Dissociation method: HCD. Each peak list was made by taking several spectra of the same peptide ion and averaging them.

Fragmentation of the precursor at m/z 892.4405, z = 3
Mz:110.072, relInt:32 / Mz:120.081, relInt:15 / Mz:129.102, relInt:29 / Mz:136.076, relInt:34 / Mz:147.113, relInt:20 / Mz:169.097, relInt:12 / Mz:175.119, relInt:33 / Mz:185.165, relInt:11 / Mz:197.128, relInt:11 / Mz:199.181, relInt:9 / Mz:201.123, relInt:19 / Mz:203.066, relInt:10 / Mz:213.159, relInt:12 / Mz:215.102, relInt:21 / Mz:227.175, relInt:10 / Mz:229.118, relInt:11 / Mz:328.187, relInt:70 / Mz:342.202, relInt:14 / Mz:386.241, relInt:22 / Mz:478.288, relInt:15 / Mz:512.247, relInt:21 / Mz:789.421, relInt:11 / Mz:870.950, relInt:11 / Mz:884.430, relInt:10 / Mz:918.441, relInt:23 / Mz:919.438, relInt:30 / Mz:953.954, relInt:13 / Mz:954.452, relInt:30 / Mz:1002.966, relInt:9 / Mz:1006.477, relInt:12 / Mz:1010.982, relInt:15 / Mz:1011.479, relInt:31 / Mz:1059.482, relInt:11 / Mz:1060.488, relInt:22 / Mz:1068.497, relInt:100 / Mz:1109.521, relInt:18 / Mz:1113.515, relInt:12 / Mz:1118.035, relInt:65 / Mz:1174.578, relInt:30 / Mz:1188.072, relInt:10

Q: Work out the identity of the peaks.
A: 175.119 = y1, 478.288 = y3, 512.247 = y8^2, 918.441 = y17^2, 953.954 = y18^2, 1010.982 = y19^2, 1118.035 = y21^2, 1174.578 = y22^2, 215.102 = b2, 328.187 = b3, 1006.477 = b20^2, 1059.482 = y20-H2O^2, 1109.521 = y21-NH3^2, 185.165 = internal-LV-CO, 199.181 = internal-IL-CO, 201.123 = internal-DI-CO, 213.159 = internal-LV, 227.175 = internal-IL, 229.118 = internal-DI, 342.202 = internal-DIL, 120.081 = immonium F, 1011.479 = y19^2+i

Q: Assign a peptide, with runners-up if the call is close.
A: {"VDILVN(+0.98)NAGGGGPKPFDMPMADFRR": "very likely", "VDILVNN(+0.98)AGGGGPKPFDMPMADFRR": "long shot"}
The peaks do not settle the modification site.

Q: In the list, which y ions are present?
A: y1, y3, y8, y17, y18, y19, y21 and y22.